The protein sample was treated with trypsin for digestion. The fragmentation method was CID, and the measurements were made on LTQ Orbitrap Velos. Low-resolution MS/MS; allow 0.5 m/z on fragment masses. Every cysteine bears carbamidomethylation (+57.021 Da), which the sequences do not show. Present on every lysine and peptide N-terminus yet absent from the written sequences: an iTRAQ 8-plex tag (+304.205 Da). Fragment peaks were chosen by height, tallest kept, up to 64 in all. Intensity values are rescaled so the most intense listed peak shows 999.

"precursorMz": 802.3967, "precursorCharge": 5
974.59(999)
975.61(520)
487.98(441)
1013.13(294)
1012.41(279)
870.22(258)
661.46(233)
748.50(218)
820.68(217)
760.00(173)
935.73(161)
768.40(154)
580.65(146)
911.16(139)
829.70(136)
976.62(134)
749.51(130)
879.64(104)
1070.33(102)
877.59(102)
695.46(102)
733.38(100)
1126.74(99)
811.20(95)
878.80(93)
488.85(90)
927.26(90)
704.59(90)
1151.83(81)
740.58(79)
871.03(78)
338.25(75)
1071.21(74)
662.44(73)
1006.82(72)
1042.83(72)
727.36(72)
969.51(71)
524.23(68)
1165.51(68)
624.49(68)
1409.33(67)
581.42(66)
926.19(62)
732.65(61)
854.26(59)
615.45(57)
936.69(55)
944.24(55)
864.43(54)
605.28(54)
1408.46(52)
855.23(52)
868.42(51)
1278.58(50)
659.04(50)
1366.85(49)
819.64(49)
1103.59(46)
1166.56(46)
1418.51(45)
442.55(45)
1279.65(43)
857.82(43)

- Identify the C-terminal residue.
  R = arginine.

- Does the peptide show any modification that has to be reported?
  The answer is no.

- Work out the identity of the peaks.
  338.25 y2
661.46 y5
748.50 y6
877.59 y7
974.59 y8
487.98 y8 2+
1103.59 y9
854.26 y14 2+
1070.33 y15 2+
1126.74 y16 2+
624.49 b8 2+
704.59 b9 2+
829.70 b11 2+
935.73 b13 2+
1151.83 b14 2+
768.40 b14 3+
811.20 b15 3+
1012.41 b20 3+
662.44 y5 M+1
749.51 y6 M+1
975.61 y8 M+1

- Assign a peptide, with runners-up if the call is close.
  HTPEDYLSCYSVLKQCADEEPESPLLYR
Assignment confidence: near certain

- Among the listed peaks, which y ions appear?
  y2, y5, y6, y7, y8, y9, y14, y15 and y16.

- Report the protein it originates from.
  Ras association domain-containing protein 6 (Rassf6, Q4QR82, Rattus norvegicus), residues 125 to 152.